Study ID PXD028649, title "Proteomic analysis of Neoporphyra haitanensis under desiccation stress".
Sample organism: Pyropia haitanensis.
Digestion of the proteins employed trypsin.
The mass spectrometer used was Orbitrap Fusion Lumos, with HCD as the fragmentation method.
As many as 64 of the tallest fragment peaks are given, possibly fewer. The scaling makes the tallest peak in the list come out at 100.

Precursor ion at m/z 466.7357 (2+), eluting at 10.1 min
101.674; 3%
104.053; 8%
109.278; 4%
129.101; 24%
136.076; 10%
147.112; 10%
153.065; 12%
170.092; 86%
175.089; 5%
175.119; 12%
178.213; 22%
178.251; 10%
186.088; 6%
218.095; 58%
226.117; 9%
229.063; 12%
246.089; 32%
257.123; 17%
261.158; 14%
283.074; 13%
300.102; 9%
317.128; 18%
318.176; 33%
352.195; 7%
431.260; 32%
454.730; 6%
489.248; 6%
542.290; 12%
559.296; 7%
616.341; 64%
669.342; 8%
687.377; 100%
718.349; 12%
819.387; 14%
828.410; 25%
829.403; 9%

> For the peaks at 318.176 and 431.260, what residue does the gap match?
The residue mass of leucine or isoleucine (L/I) is 113.084, which matches the gap of 113.084.

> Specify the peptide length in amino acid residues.
9 residues in total.

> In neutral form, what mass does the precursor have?
931.457 Da, obtained as 2 × (m/z − 1.00728).

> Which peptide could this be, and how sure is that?
NMAGQLGNK (prob. 0.99)

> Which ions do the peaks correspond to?
  104.053 M immonium
  129.101 y(1)-H2O+
  147.112 y(1)+
  186.088 internal-GQ
  218.095 a(2)+
  229.063 b(2)-NH3+
  246.089 b(2)+
  257.123 internal-AGQ
  261.158 y(2)+
  300.102 b(3)-NH3+
  317.128 b(3)+
  318.176 y(3)+
  431.260 y(4)+
  542.290 y(5)-NH3+
  616.341 y(6)+
  687.377 y(7)+